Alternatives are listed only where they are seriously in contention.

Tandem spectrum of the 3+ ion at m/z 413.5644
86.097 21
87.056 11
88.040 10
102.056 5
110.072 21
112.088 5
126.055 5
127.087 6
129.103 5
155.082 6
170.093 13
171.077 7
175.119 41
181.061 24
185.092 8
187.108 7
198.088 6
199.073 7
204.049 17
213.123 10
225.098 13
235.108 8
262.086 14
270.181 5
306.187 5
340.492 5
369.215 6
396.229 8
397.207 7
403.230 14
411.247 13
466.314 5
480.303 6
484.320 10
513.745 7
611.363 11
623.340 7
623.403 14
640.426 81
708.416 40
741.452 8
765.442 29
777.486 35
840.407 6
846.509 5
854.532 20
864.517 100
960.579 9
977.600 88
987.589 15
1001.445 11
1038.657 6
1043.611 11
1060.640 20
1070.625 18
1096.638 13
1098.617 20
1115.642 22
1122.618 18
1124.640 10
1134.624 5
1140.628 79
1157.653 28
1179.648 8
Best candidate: NM(+15.99)LSHPVIRR (confidence 99%)
Formula: C52H91N19O14S; Precursor error: +0.0 ppm; Explained intensity: 46%; Cleavages seen: 6 of 9; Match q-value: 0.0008; Protein match: E3 ubiquitin-protein ligase HUWE1 (HUWE1, Q7Z6Z7); Neutral mass: 1237.671 Da; Order not fixed by the main ion series: P6-R9
Annotated peaks: L/I immonium at 86.097, a1 at 87.056, H immonium at 110.072, R-NH3 immonium at 112.088, y1 at 175.119, b2-CH4SO at 198.088, int SH at 225.098, b2 at 262.086, int PVIR at 466.314, y8-H2O++ at 480.303, y5-NH3 at 623.403, y5 at 640.426, y6 at 777.486, y7-H2O at 846.509, y7 at 864.517, y8-NH3 at 960.579, y8 at 977.600, y9-CH4SO at 1060.640, y9 at 1124.640

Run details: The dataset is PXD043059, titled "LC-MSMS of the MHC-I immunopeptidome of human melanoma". Sample source (organism): Homo sapiens. Sample conditions: extract: MHC class I immunoprecipitated peptides. Keep in mind that nobody digested this sample with a protease before measuring it. Measurements were performed with orbitrap as the instrument.